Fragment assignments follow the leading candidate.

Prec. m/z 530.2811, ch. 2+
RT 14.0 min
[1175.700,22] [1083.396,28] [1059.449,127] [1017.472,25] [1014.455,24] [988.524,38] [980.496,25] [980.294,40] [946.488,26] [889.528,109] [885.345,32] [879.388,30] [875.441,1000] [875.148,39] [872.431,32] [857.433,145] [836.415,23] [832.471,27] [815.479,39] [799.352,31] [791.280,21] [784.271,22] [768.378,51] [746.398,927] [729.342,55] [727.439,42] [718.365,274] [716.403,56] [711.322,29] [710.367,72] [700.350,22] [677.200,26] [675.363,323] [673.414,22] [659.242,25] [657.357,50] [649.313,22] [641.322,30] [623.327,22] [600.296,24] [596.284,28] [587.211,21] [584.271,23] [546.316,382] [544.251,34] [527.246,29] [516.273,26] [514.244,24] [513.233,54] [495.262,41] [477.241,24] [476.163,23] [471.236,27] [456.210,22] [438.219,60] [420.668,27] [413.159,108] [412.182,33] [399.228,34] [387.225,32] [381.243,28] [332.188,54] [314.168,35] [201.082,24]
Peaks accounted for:
- y3+ +QGK, 332.188
- y5+ +TL, 546.316
- y6+ +E, 675.363
- y7+ +A, 746.398
- y8+ +E, 875.441
- y8++, 438.219
- y9+ +L, 988.524
- b3+ +ALE, 314.168
- b5+ +AE, 514.244
- y6-H2O+, 657.357
- y8-H2O+, 857.433
- b7-H2O+, 710.367
Ranked matches:
1) ALEAETLQGK [secure, 99%]
Modified residues: none | Error: -12.4 ppm | Explained intensity: 60% | Bond coverage: 6 of 9 | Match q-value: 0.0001 | Protein's organism: Periconia digitata | Cleavage: one end was not made by the enzyme

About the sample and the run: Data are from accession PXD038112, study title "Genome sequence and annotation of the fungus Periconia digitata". In terms of species, the sample is from Periconia digitata. Sample conditions: strain: Y3 (CNCM I-4278); material: mycelium. The digesting enzyme was trypsin. Measured on timsTOF Pro.